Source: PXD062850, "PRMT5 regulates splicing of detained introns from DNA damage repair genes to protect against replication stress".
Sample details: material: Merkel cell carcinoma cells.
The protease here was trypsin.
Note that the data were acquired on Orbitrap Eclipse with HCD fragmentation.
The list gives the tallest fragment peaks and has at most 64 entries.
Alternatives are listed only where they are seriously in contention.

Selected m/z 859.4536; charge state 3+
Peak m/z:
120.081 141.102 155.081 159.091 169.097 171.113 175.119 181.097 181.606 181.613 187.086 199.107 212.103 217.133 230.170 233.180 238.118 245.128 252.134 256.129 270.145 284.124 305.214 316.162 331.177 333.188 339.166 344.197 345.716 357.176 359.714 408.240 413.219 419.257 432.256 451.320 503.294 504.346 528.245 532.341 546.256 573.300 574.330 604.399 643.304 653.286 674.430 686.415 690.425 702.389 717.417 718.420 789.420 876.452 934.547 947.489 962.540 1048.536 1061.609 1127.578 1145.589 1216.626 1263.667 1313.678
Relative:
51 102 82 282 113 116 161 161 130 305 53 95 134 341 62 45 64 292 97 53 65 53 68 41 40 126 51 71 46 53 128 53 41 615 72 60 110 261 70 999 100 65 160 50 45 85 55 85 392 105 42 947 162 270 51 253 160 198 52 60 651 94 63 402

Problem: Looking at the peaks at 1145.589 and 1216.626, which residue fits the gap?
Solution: The interval measures 71.037 and matches alanine (A), residue mass 71.037.

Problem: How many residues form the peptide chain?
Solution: Residues: 22.

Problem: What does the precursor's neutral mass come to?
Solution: The value is 2575.339 Da, the product of (m/z − 1.00728) and 3.

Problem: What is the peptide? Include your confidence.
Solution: (tmtpro)-NLWPFVSDPAPTASSQAAVSAR, 99%

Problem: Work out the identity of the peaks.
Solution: 120.081 (imm. F), 141.102 (PA-CO internal), 159.091 (imm. W), 169.097 (PA internal), 171.113 (AV internal), 175.119 (y1), 181.097 (PT-H2O internal), 199.107 (PT internal), 217.133 (PF-CO internal), 245.128 (PF internal), 252.134 (APT-H2O internal), 270.145 (APT internal), 284.124 (DPA internal), 305.214 (whole tag), 316.162 (y3-NH3), 333.188 (y3), 344.197 (PFV internal), 357.176 (PTAS internal), 419.257 (b1), 432.256 (y4), 503.294 (y5), 504.346 (a2), 532.341 (b2), 546.256 (PFVSD internal), 573.300 (y12^2), 574.330 (y6), 643.304 (PFVSDP internal), 690.425 (a3), 702.389 (y7), 718.420 (b3), 789.420 (y8), 876.452 (y9), 934.547 (a5), 947.489 (y10), 962.540 (b5), 1048.536 (y11), 1061.609 (b6), 1127.578 (y12-H2O), 1145.589 (y12), 1216.626 (y13), 1263.667 (b8), 1313.678 (y14)

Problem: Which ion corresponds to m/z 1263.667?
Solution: m/z 1263.667 is due to b8, that is, the first 8 residues (NLWPFVSD), charge 1+.

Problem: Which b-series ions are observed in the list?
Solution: b1, b2, b3, b5, b6 and b8.

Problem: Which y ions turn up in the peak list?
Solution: y1, y3, y4, y5, y6, y7, y8, y9, y10, y11, y12, y13 and y14.